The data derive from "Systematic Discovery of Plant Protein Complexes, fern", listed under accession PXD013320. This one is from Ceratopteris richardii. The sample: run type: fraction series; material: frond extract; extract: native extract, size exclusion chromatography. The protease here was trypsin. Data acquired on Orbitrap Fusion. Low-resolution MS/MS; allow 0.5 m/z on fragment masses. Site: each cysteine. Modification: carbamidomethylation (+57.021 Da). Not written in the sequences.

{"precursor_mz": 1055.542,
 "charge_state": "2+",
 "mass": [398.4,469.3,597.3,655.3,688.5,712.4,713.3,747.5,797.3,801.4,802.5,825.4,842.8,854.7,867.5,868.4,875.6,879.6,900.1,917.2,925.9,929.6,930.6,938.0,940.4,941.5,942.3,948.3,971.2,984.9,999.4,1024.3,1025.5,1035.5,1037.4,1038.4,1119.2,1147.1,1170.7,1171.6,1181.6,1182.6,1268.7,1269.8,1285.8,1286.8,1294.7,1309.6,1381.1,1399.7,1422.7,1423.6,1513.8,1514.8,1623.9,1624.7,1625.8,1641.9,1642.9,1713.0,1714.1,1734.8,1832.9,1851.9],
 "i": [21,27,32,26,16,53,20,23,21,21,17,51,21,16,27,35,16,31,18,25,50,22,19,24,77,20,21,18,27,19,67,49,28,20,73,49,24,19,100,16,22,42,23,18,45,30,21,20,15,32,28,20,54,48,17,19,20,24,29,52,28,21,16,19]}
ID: [Acetyl]-AFHAQDIDLQQLAEEVIK
Estimated confidence: near certain, 99%
Modified residues: acetylation on the N-terminus
Formula: C94H148N24O31
Monoisotopic mass: 2109.0742 Da
Explained intensity: 61%
Precursor neutral mass: 2109.069 Da
Residues the ladder does not order: F2-H3, L9-Q10, E14-K18
Identified fragments:
1170.7  y_10+
940.4  b_8+
999.4  y_17++
1513.8  y_13+
712.4  b_6+
1713.0  y_15+
825.4  b_7+
925.9  y_16++ or b_16++
1514.8  y_13+ isotope
1285.8  y_11+
597.3  b_5+
1286.8  y_11+ isotope
1642.9  y_14+ isotope
1422.7  b_12+
1714.1  y_15+ isotope
469.3  b_4+
655.3  b_11++
1641.9  y_14+
1268.7  y_11-NH3+
747.5  b_13++
1181.6  b_10+
929.6  y_8+
1734.8  b_15-NH3+
398.4  b_3+
801.4  y_7+
1309.6  b_11+
1423.6  b_12+ isotope
1035.5  b_9-H2O+
941.5  b_8+ isotope
713.3  b_6+ isotope
1624.7  y_14-H2O+ isotope
1269.8  y_11-NH3+ isotope
1623.9  y_14-H2O+
688.5  y_6+
1171.6  y_10+ isotope
1832.9  b_16-H2O+